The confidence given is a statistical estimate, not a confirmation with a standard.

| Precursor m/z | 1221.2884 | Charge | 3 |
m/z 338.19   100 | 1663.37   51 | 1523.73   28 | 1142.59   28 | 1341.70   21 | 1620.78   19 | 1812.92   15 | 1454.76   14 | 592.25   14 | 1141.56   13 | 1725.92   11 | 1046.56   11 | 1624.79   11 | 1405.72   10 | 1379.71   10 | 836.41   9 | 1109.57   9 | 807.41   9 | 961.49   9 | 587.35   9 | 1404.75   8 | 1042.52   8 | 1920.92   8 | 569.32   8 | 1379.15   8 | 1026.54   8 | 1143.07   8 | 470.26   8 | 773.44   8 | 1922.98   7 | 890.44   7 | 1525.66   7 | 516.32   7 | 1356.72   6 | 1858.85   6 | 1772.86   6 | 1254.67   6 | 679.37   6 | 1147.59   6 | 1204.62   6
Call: THVPMLQVWTADKPHPQEEYLDC[Carbamidomethyl]LWAQIQK (prob. 60%)
Measured neutral mass: 3660.843 Da
Matched peaks:
338.19 b3
516.32 y4
569.32 int PMLQV
587.35 y5
679.37 b6
773.44 y6
807.41 b7
1046.56 y8
1379.71 b12
1920.92 y15

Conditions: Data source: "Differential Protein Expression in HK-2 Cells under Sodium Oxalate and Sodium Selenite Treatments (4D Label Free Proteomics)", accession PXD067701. The analysed material came from Homo sapiens. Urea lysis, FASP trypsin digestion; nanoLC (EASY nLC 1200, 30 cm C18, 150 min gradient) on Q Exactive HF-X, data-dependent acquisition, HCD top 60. Recorded for this sample: strain: HK-2; material: cells. The proteins underwent trypsin digestion. The technique used to fragment the peptides was HCD.